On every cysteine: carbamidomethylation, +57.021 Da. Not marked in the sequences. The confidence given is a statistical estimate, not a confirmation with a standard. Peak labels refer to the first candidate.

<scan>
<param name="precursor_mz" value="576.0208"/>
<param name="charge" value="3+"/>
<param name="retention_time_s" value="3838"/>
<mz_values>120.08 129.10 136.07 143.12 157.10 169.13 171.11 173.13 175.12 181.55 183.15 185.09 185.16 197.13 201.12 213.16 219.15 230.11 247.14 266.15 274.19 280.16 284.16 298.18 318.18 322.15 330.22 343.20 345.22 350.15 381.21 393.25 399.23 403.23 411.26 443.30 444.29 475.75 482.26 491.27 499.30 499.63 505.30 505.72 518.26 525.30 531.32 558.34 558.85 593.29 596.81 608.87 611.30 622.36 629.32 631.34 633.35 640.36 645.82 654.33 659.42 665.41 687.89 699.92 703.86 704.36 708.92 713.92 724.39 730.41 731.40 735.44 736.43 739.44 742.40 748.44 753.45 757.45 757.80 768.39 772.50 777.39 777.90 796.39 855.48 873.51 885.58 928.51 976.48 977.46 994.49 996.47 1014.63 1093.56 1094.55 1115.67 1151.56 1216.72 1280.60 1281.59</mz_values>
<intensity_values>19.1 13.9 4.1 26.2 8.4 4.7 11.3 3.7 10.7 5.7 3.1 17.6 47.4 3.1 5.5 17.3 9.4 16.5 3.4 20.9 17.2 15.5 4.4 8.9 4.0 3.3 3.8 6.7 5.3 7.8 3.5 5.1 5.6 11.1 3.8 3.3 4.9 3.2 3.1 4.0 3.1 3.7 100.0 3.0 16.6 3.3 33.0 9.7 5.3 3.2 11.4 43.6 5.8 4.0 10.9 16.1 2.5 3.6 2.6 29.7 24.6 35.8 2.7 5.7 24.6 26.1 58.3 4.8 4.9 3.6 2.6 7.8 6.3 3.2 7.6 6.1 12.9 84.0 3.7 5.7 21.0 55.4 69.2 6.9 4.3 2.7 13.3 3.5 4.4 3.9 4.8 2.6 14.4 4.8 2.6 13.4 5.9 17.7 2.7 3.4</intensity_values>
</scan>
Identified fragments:
mz,ion
175.12,y1+
345.22,y3+
444.29,y4+
531.32,y5+
659.42,y6+
330.22,y6++
772.50,y7+
885.58,y8+
443.30,y8++
1014.63,y9+
1115.67,y10+
1216.72,y11+
608.87,y11++
665.41,y12++
708.92,y13++
757.45,y14++
505.30,y14+++
213.16,b2+
499.30,y9-NH3++
699.92,y13-H2O++
748.44,y14-H2O++
185.16,a2+
280.16,int. LPS-H2O
298.18,int. LPS
399.23,int. PSIT
411.26,int. LPSI
629.32,int. PSITTE
Candidate: VLPSITTEILKSVVAR (99%)
Protein match: Prohibitin 1 (PHB1, P35232) | Location: 118-133 | Observed mass: 1725.041 Da

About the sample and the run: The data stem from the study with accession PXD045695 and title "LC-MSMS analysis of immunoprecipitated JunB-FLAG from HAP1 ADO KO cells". Sample origin: Homo sapiens. The protein sample was treated with trypsin for digestion. Acquisition: HCD on Orbitrap Eclipse.